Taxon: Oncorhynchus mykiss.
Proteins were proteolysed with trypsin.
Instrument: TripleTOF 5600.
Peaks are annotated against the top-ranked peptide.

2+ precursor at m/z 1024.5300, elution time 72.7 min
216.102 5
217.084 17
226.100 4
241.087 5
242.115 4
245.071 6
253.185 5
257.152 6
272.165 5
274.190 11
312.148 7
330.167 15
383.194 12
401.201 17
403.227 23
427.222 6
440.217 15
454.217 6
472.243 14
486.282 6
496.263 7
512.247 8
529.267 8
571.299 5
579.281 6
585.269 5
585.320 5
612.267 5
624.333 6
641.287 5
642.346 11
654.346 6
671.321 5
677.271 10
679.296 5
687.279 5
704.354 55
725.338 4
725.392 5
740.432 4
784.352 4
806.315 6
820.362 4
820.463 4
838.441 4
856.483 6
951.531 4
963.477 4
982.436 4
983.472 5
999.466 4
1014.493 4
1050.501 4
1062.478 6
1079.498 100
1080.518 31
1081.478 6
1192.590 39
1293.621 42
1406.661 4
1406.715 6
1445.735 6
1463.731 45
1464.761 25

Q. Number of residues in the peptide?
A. Its length is 19 residues.

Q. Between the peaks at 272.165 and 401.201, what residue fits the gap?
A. Subtraction gives 129.036, which matches the residue mass of glutamate (E) (129.043).

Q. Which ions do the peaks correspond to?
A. 274.190 is y2 +VR, 403.227 is y3 +E, 704.354 is y6 +SVD, 982.436 is y8 +YD, 1079.498 is y9 +P, 1192.590 is y10 +L, 1293.621 is y11 +T, 1406.715 is y12 +L, 1463.731 is y13 +G, 272.165 is b3 +AIS, 401.201 is b4 +E, 585.320 is b6 +LA, 642.346 is b7 +G, 856.483 is b9 +LT, 1062.478 is y9-NH3, 1445.735 is y13-H2O, 383.194 is b4-H2O, 624.333 is b7-H2O, 330.167 is int. ISE, 677.271 is int. PYDSVD

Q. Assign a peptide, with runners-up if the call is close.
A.
* AISELAGLTLPYDSVDEVR 0.95

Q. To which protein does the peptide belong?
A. NADH-ubiquinone oxidoreductase 75 kDa subunit, mitochondrial (LOC110538823, A0A8C7NKU3), residues 629 to 647.